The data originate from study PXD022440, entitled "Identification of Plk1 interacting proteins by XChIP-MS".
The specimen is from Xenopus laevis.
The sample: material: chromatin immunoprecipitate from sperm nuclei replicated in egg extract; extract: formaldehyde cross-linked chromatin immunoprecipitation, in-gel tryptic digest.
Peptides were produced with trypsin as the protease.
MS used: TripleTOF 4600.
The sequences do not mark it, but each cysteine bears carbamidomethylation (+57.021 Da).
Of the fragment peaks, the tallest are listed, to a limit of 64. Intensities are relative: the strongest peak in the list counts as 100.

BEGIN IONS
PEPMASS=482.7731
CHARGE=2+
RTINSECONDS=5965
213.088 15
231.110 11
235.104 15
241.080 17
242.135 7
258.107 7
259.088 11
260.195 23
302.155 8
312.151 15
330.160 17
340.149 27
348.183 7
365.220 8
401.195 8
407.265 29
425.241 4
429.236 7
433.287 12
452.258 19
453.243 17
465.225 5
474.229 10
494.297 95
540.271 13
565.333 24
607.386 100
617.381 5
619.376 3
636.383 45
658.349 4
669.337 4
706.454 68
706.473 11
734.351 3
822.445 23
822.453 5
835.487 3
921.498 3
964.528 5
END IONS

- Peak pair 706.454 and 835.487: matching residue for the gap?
  The step is 129.033; glutamate (E) has residue mass 129.043 and matches it.

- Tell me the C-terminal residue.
  Lysine, written K.

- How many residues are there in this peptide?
  The peptide has 8 residues.

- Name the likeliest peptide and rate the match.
  * EEVLSFIK, 0.99

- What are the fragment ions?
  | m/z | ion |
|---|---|
| 607.386 | y5+ |
| 494.297 | y4+ |
| 706.454 | y6+ |
| 407.265 | y3+ |
| 340.149 | b3-H2O+ |
| 260.195 | y2+ |
| 330.160 | a3+ |
| 453.243 | b4-H2O+ |
| 241.080 | b2-H2O+ |
| 540.271 | b5-H2O+ |
| 259.088 | b2+ |
| 429.236 | internal-EVLS |
| 835.487 | y7+ |